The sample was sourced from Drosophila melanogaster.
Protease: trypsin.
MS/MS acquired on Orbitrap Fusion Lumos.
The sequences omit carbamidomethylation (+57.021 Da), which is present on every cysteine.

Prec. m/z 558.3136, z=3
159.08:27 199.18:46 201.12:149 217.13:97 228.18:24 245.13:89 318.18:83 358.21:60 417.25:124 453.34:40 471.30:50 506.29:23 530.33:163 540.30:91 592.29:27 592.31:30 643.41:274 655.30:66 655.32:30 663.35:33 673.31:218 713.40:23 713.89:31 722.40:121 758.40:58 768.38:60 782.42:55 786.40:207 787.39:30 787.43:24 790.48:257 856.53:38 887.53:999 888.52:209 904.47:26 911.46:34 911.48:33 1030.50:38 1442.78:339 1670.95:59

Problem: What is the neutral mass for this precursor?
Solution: Applying (m/z − 1.00728) × 3 yields 1671.919 Da.

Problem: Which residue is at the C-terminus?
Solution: K, lysine.

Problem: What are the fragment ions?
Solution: 318.18 -> y3 +GNK; 417.25 -> y4 +V; 530.33 -> y5 +L; 643.41 -> y6 +L; 790.48 -> y7 +F; 887.53 -> y8 +P; 787.43 -> y14(2+); 228.18 -> b2 +VK; 673.31 -> b6; 786.40 -> b7 +I; 1030.50 -> b9 +PF; 655.30 -> b6-18; 768.38 -> b7-18; 758.40 -> a7; 201.12 -> internal SI; 217.13 -> internal PF-28; 245.13 -> internal PF; 358.21 -> internal IPF; 471.30 -> internal IPFL

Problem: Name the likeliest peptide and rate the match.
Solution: VKNDESIPFLLVGNK
Probability correct: 0.99